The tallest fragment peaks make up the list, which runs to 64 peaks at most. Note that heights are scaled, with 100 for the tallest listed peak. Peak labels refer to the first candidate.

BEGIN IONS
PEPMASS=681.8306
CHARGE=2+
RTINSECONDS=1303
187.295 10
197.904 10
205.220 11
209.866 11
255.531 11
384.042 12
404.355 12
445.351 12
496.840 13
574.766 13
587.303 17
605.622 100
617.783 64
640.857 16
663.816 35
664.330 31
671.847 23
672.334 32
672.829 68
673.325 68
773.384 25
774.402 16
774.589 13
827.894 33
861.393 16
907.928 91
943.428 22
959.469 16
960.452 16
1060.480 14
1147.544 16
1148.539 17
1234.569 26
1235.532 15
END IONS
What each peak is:
y4	587.303
y5 +W	773.384
y8 +TGE	1060.480
y9 +S	1147.544
y10 +S	1234.569
y10++	617.783
p-H2O++	672.829
p-NH3++	673.325
y9 isotope	1148.539
What it could be:
1. KSSTGEWQFHR (prob. 99%)
PTMs: none | Precursor mass error: -0.7 ppm | Matched intensity: 35% | Cleavages seen: 5 of 10 | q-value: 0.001 | Protein's organism: Flavobacterium johnsoniae | Residues the ladder does not order: T4-E6, Q8-R11

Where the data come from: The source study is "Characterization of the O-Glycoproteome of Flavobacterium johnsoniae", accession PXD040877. This one is from Flavobacterium johnsoniae UW101. Recorded for this sample: strain: UW101; extract: SDS-PAGE gel bands, trypsin digest. The peptides come from proteins digested with trypsin. What were the spectra measured on? Orbitrap Fusion Lumos.